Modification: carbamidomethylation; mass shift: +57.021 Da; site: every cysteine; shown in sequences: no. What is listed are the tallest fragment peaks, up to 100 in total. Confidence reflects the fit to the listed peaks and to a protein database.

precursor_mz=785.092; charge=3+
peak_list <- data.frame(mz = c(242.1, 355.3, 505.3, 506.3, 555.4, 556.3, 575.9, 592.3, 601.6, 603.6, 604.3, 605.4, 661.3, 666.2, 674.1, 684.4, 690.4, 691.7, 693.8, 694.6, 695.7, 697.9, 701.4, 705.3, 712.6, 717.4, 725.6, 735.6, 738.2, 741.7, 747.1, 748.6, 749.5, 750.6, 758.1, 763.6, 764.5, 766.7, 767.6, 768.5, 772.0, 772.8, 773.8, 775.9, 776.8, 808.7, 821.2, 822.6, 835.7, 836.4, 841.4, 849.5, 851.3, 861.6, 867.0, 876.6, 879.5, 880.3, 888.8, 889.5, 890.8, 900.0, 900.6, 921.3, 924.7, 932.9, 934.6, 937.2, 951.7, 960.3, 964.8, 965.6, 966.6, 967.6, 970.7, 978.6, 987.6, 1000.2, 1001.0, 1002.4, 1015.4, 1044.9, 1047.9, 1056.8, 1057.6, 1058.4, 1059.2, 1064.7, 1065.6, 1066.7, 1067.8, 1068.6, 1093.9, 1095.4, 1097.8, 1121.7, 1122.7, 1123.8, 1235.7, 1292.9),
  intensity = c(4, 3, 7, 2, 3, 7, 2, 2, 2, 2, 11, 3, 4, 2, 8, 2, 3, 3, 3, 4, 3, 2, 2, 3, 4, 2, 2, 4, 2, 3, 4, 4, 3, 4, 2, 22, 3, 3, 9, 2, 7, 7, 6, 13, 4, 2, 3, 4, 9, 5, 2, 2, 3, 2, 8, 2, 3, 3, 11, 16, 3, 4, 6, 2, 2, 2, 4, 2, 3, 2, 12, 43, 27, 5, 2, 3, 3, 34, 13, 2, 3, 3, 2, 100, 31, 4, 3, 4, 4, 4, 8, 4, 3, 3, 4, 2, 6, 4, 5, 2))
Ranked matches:
#1 LQIAEEGLLDSVSHSIASLVGSK - 90%
Formula: C102H173N27O36 | Theoretical neutral mass: 2352.2537 Da | Matched intensity: 26% | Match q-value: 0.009 | Species: Ceratopteris richardii
Peaks accounted for:
242.1  b2
355.3  b3
555.4  b5
684.4  b6
835.7  y17 2+
861.6  y9
964.8  y19 2+
1000.2  y20 2+
1056.8  y21 2+

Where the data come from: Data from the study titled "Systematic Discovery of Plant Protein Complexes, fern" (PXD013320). In terms of species, the sample is from Ceratopteris richardii. Sample details: run type: fraction series; material: frond extract; extract: native extract, size exclusion chromatography. The proteins were cleaved with trypsin. Instrument used: Orbitrap Fusion. Expect fragment mass errors of up to 0.5 m/z.